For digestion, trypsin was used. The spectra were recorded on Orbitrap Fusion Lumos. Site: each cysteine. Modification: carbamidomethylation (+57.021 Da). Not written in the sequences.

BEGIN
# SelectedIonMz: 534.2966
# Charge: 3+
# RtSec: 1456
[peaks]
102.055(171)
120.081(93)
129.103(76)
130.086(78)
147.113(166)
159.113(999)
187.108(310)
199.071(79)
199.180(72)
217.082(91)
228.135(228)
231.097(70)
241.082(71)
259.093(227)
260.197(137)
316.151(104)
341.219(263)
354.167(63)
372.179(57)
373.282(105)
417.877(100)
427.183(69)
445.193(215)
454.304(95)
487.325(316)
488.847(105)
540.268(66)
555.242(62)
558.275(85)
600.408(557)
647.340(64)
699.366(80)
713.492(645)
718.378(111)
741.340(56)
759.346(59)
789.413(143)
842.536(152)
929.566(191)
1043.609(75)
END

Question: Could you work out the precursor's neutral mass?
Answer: From (m/z − 1.00728) × 3 we get 1599.868 Da.

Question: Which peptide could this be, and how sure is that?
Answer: SVEELNSELLNLLK
Confidence: very high
Close rivals: none

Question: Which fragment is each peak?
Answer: 147.113 = y1; 260.197 = y2; 373.282 = y3; 487.325 = y4; 600.408 = y5; 713.492 = y6; 842.536 = y7; 929.566 = y8; 1043.609 = y9; 187.108 = b2; 316.151 = b3; 445.193 = b4; 558.275 = b5; 759.346 = b7; 129.103 = y1-H2O; 130.086 = y1-NH3; 427.183 = b4-H2O; 540.268 = b5-H2O; 741.340 = b7-H2O; 159.113 = a2; 199.071 = SE-H2O internal; 217.082 = SE internal; 228.135 = LN internal; 231.097 = EE-CO internal; 241.082 = EE-H2O internal; 259.093 = EE internal; 341.219 = LLN internal; 354.167 = EEL-H2O internal; 372.179 = EEL internal; 454.304 = LLNL internal; 102.055 = immonium E
Probable co-eluting peptide: TQLVEQIAANADISK (3+, m/z 534.29): 647.340 = y6; 699.366 = b6; 718.378 = y7; 789.413 = y8